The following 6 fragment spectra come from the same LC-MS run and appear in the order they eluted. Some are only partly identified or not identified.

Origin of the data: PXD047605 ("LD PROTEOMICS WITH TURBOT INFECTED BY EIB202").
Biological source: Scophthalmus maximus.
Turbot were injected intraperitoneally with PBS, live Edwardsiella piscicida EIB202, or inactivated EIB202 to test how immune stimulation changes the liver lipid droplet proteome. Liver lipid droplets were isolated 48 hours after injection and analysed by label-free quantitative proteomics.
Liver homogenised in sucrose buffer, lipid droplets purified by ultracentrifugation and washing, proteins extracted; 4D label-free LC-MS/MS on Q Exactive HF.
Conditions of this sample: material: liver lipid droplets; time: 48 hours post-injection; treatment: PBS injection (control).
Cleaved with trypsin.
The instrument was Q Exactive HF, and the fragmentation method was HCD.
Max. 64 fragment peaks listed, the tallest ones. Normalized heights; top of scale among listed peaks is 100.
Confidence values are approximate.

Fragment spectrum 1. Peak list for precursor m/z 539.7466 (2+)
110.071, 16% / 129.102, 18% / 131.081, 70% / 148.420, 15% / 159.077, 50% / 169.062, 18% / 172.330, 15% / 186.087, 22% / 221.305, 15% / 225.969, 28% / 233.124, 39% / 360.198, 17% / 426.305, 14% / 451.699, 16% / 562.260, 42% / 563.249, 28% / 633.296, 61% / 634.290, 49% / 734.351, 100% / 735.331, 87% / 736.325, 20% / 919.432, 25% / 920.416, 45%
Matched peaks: 360.198 (y3+) | 562.260 (y5+) | 633.296 (y6+) | 734.351 (y7+) | 919.432 (y9+) | 159.077 (b2+) | 451.699 (y9-NH3++) | 131.081 (a2+) | 186.087 (internal-GQ)
Potential peptides:
* SAGQTASDNAR as its M+1 isotope (70%)
* SAGQ[Deamidated]TASDNAR (20%)
The extra dalton could be deamidation or an isotope peak.

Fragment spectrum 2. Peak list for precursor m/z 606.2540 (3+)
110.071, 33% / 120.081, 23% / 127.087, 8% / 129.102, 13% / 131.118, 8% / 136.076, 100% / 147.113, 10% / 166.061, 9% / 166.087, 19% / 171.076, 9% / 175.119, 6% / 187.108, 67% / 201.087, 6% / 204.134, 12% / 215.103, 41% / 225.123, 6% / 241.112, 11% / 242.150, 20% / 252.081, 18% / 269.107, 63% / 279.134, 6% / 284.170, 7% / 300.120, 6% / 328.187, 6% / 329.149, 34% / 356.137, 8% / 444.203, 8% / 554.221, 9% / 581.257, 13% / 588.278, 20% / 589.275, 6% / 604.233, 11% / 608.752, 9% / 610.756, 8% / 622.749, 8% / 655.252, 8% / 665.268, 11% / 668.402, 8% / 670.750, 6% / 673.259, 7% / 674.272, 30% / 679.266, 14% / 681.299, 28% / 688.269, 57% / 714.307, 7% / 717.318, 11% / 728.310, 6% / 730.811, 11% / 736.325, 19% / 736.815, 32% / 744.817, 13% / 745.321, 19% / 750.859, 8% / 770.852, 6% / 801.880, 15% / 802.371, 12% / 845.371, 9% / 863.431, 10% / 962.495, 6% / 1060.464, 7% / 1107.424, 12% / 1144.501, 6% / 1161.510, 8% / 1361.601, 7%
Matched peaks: 166.087 (y1+) | 329.149 (y2+) | 1144.501 (y9+) | 269.107 (b2+) | 356.137 (b3+) | 673.259 (b6+) | 688.269 (b12++) | 744.817 (b13++) | 655.252 (b6-H2O+) | 679.266 (b12-H2O++) | 241.112 (a2+) | 300.120 (internal-SPD) | 110.071 (imm(H)) | 120.081 (imm(F)) | 136.076 (imm(Y)) | 745.321 (b13++ iso1)
Potential peptides:
* MHSTESPDTHDHIYF (75%)

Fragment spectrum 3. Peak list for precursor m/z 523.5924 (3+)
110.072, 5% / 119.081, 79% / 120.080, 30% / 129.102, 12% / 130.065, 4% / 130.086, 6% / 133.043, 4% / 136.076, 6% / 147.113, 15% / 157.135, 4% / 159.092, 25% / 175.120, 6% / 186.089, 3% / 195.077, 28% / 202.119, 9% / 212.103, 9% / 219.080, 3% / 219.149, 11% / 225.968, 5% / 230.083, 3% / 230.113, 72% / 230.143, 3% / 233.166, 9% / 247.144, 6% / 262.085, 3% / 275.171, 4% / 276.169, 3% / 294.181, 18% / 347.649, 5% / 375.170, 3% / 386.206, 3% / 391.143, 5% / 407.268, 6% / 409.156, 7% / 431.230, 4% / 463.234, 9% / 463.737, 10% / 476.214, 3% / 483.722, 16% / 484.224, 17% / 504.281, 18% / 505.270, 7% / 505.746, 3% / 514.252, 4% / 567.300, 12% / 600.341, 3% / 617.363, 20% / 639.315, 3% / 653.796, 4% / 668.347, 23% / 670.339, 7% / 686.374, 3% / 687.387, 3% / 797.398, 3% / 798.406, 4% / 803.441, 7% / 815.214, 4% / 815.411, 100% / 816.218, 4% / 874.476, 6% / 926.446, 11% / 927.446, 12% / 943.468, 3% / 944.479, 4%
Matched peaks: 147.113 (y1+) | 275.171 (y2+) | 202.119 (y3++) | 504.281 (y4+) | 617.363 (y5+) | 803.441 (y6+) | 874.476 (y7+) | 247.144 (b2+) | 476.214 (b4+) | 129.102 (y1-H2O+) | 130.086 (y1-NH3+) | 386.206 (y3-NH3+) | 600.341 (y5-NH3+) | 219.149 (a2+) | 120.080 (imm(F)) | 159.092 (imm(W))
Potential peptides:
* VFNDAM[Oxidation]AWITQQK as its M+1 isotope (99%)
Mods: oxidation on M6

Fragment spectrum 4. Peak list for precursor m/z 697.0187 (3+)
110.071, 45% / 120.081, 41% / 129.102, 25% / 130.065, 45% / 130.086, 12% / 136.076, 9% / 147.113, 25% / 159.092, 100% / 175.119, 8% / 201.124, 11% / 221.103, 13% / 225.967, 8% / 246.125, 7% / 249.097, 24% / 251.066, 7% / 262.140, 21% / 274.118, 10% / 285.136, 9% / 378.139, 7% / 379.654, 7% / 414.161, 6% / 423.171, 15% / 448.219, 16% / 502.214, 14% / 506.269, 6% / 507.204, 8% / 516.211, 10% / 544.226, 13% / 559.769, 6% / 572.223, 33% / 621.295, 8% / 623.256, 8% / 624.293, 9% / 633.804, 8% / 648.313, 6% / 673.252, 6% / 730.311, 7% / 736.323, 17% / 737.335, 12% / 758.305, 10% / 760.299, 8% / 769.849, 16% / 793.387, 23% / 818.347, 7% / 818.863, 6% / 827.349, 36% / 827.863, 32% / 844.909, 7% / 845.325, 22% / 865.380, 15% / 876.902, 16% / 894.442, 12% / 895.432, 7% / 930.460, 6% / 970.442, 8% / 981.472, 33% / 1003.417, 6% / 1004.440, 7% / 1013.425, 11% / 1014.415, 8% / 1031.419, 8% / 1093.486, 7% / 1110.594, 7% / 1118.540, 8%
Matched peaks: 175.119 (y1+) | 506.269 (y4+) | 621.295 (y5+) | 736.323 (y6+) | 865.380 (y7+) | 1093.486 (y9+) | 818.863 (y14++) | 1110.594 (b10+) | 120.081 (imm(F))
Potential peptides:
* LKLPLAETEDLEDDSFPR as its M+1 isotope (80%)

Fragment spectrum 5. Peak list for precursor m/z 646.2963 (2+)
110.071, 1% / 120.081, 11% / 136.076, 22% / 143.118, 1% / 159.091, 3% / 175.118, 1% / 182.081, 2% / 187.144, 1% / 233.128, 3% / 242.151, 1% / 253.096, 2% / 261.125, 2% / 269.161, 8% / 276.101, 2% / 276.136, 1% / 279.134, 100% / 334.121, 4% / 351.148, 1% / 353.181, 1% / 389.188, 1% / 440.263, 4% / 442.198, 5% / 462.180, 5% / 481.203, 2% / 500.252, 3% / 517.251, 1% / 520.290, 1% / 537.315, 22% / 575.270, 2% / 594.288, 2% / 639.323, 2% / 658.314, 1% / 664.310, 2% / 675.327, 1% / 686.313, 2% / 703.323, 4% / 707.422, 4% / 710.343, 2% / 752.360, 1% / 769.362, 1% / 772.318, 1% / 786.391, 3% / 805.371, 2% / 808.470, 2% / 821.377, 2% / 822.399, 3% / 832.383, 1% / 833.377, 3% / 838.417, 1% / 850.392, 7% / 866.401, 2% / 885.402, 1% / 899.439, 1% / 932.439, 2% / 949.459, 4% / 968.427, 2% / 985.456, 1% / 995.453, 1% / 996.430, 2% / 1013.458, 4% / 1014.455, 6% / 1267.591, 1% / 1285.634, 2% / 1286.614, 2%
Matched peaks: 182.081 (y1+) | 279.134 (y2+) | 442.198 (y3+) | 334.121 (b2+) | 462.180 (b3+) | 575.270 (b4+) | 703.323 (b6+) | 850.392 (b7+) | 1013.458 (b8+) | 261.125 (y2-H2O+) | 639.323 (b6-CH4SO+) | 786.391 (b7-CH4SO+) | 832.383 (b7-H2O+) | 949.459 (b8-CH4SO+) | 995.453 (b8-H2O+) | 996.430 (b8-NH3+) | 675.327 (a6+) | 822.399 (a7+) | 985.456 (a8+) | 242.151 (internal-QL) | 276.101 (internal-M[Oxidation]Q) | 276.136 (internal-GAF) | 389.188 (internal-M[Oxidation]QL) | 120.081 (imm(F)) | 136.076 (imm(Y)) | 159.091 (imm(W))
Potential peptides:
* WM[Oxidation]QLGAFYPY (90%)
* W[Oxidation]MQLGAFYPY (5%)
Too few site-determining ions to place the modification firmly.
Mods: oxidation on M2 | Precursor error: +2.9 ppm

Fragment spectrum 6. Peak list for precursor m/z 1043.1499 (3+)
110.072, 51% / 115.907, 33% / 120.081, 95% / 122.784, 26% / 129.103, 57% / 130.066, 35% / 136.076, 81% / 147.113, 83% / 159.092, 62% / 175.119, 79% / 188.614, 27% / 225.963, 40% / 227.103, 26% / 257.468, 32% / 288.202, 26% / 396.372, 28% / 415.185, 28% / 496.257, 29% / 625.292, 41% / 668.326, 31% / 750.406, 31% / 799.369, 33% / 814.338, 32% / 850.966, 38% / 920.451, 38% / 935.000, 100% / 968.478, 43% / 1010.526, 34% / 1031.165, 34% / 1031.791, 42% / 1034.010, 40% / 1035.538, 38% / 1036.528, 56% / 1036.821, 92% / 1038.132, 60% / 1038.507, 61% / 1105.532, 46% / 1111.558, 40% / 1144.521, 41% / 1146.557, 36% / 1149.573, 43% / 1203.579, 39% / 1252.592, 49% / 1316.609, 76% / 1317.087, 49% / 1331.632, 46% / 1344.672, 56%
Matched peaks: 147.113 (y1+) | 496.257 (y3+) | 625.292 (y4+) | 968.478 (y7+) | 1105.532 (y8+) | 668.326 (y10++) | 799.369 (y12++) | 1144.521 (b19++) | 129.103 (y1-H2O+) | 175.119 (b3-H2O++) | 1036.821 (prec-H2O+++) | 110.072 (imm(H)) | 120.081 (imm(F)) | 136.076 (imm(Y)) | 159.092 (imm(W))
Potential peptides:
* LRPDVMQDLMDNTDFTEHEITEWYK as its M+1 isotope (75%)